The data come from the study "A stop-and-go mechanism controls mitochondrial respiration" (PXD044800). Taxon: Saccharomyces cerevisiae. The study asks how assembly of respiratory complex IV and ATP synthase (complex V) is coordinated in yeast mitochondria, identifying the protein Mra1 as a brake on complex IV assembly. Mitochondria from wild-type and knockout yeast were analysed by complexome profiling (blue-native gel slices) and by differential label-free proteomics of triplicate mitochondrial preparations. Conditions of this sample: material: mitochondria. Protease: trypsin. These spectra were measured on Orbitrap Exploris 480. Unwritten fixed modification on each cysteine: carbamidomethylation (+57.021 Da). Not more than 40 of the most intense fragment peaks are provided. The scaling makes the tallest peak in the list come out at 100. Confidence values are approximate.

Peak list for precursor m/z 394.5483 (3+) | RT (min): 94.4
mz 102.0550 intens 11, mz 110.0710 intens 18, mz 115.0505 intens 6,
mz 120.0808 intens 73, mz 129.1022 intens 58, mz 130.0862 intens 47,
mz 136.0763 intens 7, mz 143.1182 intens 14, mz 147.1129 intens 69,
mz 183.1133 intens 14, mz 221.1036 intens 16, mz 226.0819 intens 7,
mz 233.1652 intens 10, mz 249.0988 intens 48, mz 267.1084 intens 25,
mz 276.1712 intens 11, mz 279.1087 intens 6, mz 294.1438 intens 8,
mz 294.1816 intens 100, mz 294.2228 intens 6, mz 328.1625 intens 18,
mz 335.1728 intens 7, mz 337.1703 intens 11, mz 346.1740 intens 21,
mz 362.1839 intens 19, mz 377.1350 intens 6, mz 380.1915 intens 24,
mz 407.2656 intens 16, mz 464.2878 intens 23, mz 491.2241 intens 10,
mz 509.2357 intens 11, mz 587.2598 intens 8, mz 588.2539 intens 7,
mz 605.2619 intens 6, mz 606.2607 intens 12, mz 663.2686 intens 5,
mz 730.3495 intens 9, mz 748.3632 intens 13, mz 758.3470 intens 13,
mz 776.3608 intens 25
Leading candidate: no reliable match
Measured neutral mass: 1180.623 Da